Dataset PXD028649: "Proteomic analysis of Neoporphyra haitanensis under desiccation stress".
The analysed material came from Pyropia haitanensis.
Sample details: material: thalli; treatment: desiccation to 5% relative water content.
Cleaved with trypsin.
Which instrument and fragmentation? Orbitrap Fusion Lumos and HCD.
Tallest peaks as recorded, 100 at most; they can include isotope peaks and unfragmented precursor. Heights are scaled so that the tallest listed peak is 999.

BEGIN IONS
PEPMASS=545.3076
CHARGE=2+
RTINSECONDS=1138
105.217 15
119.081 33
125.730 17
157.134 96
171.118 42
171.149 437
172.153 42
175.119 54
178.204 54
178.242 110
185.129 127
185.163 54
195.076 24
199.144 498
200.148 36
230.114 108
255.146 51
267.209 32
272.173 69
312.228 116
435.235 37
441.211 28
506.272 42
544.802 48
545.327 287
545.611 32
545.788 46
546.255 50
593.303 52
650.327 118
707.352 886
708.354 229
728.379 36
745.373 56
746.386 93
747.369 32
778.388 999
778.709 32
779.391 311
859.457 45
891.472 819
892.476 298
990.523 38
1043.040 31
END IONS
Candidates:
  VVIAGGSAYPR: secure
Molecular formula: C49H80N14O14
Share of listed intensity explained: 80%
Backbone bonds with an ion: 10 of 10
Protein match: Uncharacterized protein (I4F81_002660, A0ACC3BQ44)
Location: 252-262
Order not fixed by the main ion series: none
Annotation: 157.13: internal IA-CO; 171.15: a2; 172.15: a2 iso1; 175.12: y1; 185.13: internal IA; 199.14: b2; 200.15: b2 iso1; 255.15: y2-NH3; 272.17: y2; 312.23: b3; 435.24: y3; 506.27: y4; 593.30: y5; 650.33: y6; 707.35: y7; 708.35: y7 iso1; 778.39: y8; 779.39: y8 iso1; 891.47: y9; 892.48: y9 iso1; 990.52: y10